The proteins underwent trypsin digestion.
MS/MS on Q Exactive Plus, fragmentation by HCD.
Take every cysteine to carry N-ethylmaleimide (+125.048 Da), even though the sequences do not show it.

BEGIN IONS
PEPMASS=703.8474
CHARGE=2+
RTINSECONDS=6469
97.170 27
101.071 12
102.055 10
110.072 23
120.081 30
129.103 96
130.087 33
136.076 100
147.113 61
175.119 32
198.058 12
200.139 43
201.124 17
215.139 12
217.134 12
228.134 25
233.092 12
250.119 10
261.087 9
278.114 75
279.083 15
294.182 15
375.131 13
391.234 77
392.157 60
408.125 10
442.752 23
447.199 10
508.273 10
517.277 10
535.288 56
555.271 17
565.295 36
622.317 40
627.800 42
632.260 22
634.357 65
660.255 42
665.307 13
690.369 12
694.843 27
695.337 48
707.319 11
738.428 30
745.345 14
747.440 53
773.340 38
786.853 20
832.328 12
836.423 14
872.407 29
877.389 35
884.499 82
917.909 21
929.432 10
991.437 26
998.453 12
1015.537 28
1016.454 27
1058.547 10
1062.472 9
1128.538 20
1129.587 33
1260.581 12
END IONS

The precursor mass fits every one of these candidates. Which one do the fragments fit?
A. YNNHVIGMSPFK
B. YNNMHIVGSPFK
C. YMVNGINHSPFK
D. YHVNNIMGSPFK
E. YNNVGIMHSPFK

B
Compare the matched b and y ions: 13 for A, 21 for B, 7 for C, 9 for D and 13 for E.

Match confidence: 0.99
Fragment assignments: 147.113 -> y1 | 294.182 -> y2 | 391.234 -> y3 | 535.288 -> y5 | 634.357 -> y6 | 747.440 -> y7 | 884.499 -> y8 | 442.752 -> y8²⁺ | 1015.537 -> y9 | 508.273 -> y9²⁺ | 1129.587 -> y10 | 565.295 -> y10²⁺ | 622.317 -> y11²⁺ | 278.114 -> b2 | 392.157 -> b3 | 660.255 -> b5 | 773.340 -> b6 | 872.407 -> b7 | 929.432 -> b8 | 1016.454 -> b9 | 1260.581 -> b11 | 129.103 -> y1-H2O | 130.087 -> y1-NH3 | 517.277 -> y5-H2O | 261.087 -> b2-NH3 | 375.131 -> b3-NH3 | 998.453 -> b9-H2O | 250.119 -> a2 | 632.260 -> a5 | 745.345 -> a6 | 694.843 -> precursor-H2O²⁺ | 695.337 -> precursor-NH3²⁺ | 110.072 -> imm H | 120.081 -> imm F | 136.076 -> imm Y